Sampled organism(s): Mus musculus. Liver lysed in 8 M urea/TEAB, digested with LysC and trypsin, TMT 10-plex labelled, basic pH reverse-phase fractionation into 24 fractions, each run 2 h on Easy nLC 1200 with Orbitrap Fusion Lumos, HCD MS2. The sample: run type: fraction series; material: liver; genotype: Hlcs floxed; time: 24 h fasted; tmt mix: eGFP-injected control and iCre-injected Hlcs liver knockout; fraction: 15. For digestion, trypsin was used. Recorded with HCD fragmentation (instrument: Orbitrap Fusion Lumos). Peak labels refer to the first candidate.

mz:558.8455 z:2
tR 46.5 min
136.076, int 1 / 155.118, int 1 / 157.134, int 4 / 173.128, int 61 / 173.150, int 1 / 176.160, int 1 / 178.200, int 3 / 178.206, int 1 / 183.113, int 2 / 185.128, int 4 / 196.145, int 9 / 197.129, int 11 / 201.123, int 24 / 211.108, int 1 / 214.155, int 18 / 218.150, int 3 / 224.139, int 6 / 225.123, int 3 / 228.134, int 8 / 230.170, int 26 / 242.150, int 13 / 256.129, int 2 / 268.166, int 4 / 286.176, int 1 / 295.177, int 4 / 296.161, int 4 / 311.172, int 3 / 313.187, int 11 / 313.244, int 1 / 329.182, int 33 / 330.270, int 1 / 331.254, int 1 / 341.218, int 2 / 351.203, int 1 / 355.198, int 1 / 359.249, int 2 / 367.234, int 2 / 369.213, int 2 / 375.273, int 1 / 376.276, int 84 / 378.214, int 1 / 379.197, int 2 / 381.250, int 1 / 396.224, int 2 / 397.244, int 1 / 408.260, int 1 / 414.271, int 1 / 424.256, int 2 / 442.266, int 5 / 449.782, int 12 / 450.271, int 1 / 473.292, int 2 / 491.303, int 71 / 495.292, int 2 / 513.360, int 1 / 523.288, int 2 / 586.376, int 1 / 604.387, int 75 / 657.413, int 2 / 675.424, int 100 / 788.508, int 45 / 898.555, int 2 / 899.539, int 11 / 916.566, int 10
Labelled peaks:
376.276 → y1 +K[TMT6plex]
491.303 → y2 +D
604.387 → y3 +L
675.424 → y4 +A
788.508 → y5 +L
916.566 → y6 +Q
201.123 → b2 +TV
329.182 → b3 +Q
442.266 → b4 +L
359.249 → y1-NH3
473.292 → y2-H2O
586.376 → y3-H2O
657.413 → y4-H2O
898.555 → y6-H2O
899.539 → y6-NH3
449.782 → y6-H2O++
450.271 → y6-NH3++
183.113 → b2-H2O
311.172 → b3-H2O
424.256 → b4-H2O
495.292 → b5-H2O
173.128 → a2
414.271 → a4
157.134 → internal LA-CO
185.128 → internal LA
214.155 → internal QL-CO
228.134 → internal VQ
242.150 → internal QL
313.187 → internal QLA
341.218 → internal VQL
230.170 → whole tag
Best candidate: TVQLALDK[TMT6plex] (confidence 99%)
Monoisotopic mass: 1115.6753 Da | Precursor error: +1.0 ppm | Share of listed intensity explained: 88% | Backbone bonds with an ion: 6 of 7 | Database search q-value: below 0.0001 | Species: Mus musculus | Observed mass: 1115.676 Da | Order not shown by the fragments: T1-V2